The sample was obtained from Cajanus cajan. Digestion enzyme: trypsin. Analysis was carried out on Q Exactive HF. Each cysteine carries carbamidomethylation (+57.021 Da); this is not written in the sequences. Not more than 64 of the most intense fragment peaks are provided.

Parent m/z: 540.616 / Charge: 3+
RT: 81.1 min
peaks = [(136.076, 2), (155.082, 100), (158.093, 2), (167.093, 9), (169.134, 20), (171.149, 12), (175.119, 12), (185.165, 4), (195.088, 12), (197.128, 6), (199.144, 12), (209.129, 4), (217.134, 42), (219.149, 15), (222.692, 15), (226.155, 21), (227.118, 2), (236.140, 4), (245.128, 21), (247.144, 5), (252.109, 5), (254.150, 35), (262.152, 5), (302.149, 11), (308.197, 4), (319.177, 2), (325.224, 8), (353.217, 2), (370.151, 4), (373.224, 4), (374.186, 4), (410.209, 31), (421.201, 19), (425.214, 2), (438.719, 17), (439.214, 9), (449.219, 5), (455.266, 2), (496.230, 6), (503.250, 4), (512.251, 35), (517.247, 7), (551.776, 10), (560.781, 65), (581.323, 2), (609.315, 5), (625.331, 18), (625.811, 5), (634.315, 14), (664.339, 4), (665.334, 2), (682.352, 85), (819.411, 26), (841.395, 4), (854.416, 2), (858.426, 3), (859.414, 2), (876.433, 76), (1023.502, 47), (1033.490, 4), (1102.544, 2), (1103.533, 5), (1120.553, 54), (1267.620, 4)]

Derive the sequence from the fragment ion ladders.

The neutral mass calculated from the precursor m/z 540.616 and charge 3+ is 1618.826 Da.

Here is the y series, read from the C-terminus and starting from water plus a proton (19.018):
y1 175.119: +156.101 = R
y2 262.152: +87.033 = S
y3 425.214: +163.062 = Y
y4 512.251: +87.037 = S
y5 625.331: +113.080 = L/I
y6 682.352: +57.021 = G
y7 819.411: +137.059 = H
y8 876.433: +57.022 = G
y9 1023.502: +147.069 = F
y10 1120.553: +97.051 = P
y11 1267.620: +147.067 = F
What is left from the last y ion to MH+: 352.21 = a gap (residues unknown)

With a proton (1.007) as the starting point, the b ladder from the N-terminus reads:
b2 155.082: +154.075 = tentatively G + P, order unknown
b3 254.150: +99.068 = V
b4 353.217: +99.067 = V

Combined: <154.075>VVFPFGHGLSYSR. These steps give only the mass of each gap. L = Leu or Ile.

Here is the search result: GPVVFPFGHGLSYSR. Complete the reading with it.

154.075 Da is GP, whose residues add up to 154.074.
Calculated mass 1618.826 Da; observed 1618.826 Da.

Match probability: 99%
Annotated peaks: 175.119 = y1 +R, 262.152 = y2 +S, 425.214 = y3 +Y, 512.251 = y4 +S, 625.331 = y5 +L, 682.352 = y6 +G, 819.411 = y7 +H, 410.209 = y7²⁺, 876.433 = y8 +G, 438.719 = y8²⁺, 1023.502 = y9 +F, 1120.553 = y10 +P, 560.781 = y10²⁺, 1267.620 = y11 +F, 634.315 = y11²⁺, 155.082 = b2 +GP, 254.150 = b3 +V, 353.217 = b4 +V, 158.093 = y1-NH3, 664.339 = y6-H2O, 858.426 = y8-H2O, 859.414 = y8-NH3, 503.250 = y9-H2O²⁺, 1102.544 = y10-H2O, 1103.533 = y10-NH3, 551.776 = y10-H2O²⁺, 236.140 = b3-H2O, 226.155 = a3, 325.224 = a4, 167.093 = int. GH-CO, 169.134 = int. PV-CO, 171.149 = int. VV-CO, 195.088 = int. GH, 197.128 = int. PV, 199.144 = int. VV, 217.134 = int. FP-CO, 219.149 = int. VF-CO, 245.128 = int. FP, 247.144 = int. VF, 252.109 = int. GHG, 302.149 = int. PFG, 449.219 = int. FPFG, 496.230 = int. PFGHG, 609.315 = int. PFGHGL, 136.076 = immonium Y